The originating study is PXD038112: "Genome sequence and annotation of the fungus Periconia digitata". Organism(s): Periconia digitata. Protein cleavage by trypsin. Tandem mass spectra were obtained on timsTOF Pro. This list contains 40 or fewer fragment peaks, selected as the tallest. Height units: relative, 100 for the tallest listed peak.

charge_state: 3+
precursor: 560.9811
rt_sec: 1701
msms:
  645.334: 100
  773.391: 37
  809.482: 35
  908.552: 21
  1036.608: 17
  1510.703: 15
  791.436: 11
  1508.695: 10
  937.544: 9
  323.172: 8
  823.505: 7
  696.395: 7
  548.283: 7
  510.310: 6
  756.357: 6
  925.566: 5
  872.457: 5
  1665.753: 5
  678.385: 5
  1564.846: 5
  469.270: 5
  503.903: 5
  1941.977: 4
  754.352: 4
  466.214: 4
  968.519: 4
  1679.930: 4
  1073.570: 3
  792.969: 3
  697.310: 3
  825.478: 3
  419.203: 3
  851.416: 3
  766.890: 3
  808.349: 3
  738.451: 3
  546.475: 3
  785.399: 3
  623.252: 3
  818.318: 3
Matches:
* VNGKPLSLVQPEMLR | 0.90
Modifications: none | Formula: C74H129N21O21S | Share of listed intensity explained: 67% | Backbone bonds with an ion: 6 of 14 | Taxon: Periconia digitata | Measured neutral mass: 1679.921 Da
Ions assigned: 645.334 y5+; 773.391 y6+; 809.482 b8+; 908.552 b9+; 1036.608 b10+; 791.436 y14++; 323.172 y5++; 696.395 b7+; 548.283 y4+; 872.457 y7+; 678.385 b7-H2O+; 1564.846 y14-NH3+; 968.519 y8-NH3+